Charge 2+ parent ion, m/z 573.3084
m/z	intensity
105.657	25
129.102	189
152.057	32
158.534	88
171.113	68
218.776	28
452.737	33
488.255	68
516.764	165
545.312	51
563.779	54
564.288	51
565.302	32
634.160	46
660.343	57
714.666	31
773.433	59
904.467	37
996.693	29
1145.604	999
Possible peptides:
1. LGAMLDQKNR | 99%
Calculated mass: 1144.6023 Da
Organism: Escherichia coli
Observed mass: 1144.602 Da
Order taken from the database: Q7-R10
Peak identities:
1145.604: prec
516.764: y9(2+)
171.113: b2
488.255: y8(2+)
773.433: y6
660.343: y5
545.312: y4
904.467: y7
452.737: y7(2+)

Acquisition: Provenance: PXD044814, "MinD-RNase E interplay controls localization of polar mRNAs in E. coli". The sample under study is from Escherichia coli. Sample conditions: strain: chi1488 (minicell-producing); material: minicells (cell poles); extract: anti-GFP pull-down of MS2-GFP-bound RNA, on-bead tryptic digest. Digestion of the proteins employed trypsin. Instrument | Q Exactive Plus. Fragments with a clear isotope pattern were recalculated as singly charged ions.